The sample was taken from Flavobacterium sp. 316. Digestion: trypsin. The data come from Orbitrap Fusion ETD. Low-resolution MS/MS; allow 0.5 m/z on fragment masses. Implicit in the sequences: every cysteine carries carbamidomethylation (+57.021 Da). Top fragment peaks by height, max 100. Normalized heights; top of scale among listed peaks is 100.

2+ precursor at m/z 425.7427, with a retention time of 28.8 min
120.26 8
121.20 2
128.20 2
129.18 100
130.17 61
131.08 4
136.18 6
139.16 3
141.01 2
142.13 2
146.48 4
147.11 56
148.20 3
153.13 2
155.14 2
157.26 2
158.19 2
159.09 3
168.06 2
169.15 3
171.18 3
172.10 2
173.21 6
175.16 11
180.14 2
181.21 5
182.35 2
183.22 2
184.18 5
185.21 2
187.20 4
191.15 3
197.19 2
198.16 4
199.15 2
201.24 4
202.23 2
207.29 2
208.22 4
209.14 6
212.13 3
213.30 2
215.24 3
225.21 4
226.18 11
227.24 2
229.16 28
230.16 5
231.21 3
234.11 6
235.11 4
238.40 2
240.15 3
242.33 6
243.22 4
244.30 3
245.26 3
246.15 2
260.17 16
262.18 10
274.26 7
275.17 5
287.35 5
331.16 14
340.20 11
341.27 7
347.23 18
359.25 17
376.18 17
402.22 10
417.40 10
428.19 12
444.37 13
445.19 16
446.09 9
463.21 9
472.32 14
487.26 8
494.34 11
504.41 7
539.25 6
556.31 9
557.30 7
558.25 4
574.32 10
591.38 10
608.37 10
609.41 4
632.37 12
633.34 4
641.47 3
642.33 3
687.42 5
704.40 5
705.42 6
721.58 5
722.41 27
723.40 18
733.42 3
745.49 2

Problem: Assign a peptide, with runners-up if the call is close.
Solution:
- KNNFSLK	firm, 99%

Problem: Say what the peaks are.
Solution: y1-H2O+ = 129.18; y1+ = 147.11; a2+ = 215.24; b2-H2O+ = 225.21; b2-NH3+ = 226.18; y2+ = 260.17; b3-NH3+ = 340.20; y3+ = 347.23; b4-NH3+ = 487.26; y4+ = 494.34; b5-NH3+ = 574.32; b5+ = 591.38; y5+ = 608.37; y5+ isotope = 609.41; b6-NH3+ = 687.42; y6-NH3+ = 705.42; y6+ = 722.41

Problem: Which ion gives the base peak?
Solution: The peak at m/z 129.18 comes from y1-H2O+, that is, the last residue (K), charge 1+ after loss of water.

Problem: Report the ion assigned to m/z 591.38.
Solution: The peak at m/z 591.38 comes from b5+, that is, the first 5 residues (KNNFS), charge 1+.

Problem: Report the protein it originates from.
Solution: TonB-linked outer membrane protein, SusC/RagA family (SAMN02927916_3564, A0ABY0M307, Flavobacterium anhuiense), residues 399 to 405 (not unique: other genes encoding it, 2).